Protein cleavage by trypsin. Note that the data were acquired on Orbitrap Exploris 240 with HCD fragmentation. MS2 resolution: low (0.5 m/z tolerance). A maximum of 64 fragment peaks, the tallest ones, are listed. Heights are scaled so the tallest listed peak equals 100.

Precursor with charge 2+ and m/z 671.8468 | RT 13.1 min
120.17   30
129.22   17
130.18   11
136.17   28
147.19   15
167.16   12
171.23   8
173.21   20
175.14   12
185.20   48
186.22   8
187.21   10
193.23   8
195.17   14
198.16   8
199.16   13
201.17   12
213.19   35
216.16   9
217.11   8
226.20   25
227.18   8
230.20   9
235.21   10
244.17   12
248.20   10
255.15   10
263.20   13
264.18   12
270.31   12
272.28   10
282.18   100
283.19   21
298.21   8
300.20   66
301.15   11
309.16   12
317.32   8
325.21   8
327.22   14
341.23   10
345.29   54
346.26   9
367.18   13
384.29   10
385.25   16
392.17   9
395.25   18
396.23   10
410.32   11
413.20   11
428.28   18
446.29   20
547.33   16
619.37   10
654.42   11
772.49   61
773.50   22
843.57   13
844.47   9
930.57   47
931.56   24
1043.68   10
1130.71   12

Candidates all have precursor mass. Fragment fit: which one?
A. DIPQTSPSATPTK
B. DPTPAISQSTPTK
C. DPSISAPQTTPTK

Candidate C: DPSISAPQTTPTK. Ion types: b and y; matched: 4 for A, 6 for B and 13 for C.

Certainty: 99%
Matched peaks:
mz,ion
129.22,y1-18
147.19,y1
185.20,a2
195.17,b2-18
213.19,b2
230.20,y2-18
248.20,y2
272.28,a3
282.18,b3-18
300.20,b3
327.22,y3-18
345.29,y3
385.25,a4
395.25,b4-18
413.20,b4
428.28,y4-18
446.29,y4
547.33,y5
772.49,y7
773.50,y7 iso1
843.57,y8
844.47,y8 iso1
930.57,y9
931.56,y9 iso1
1043.68,y10
1130.71,y11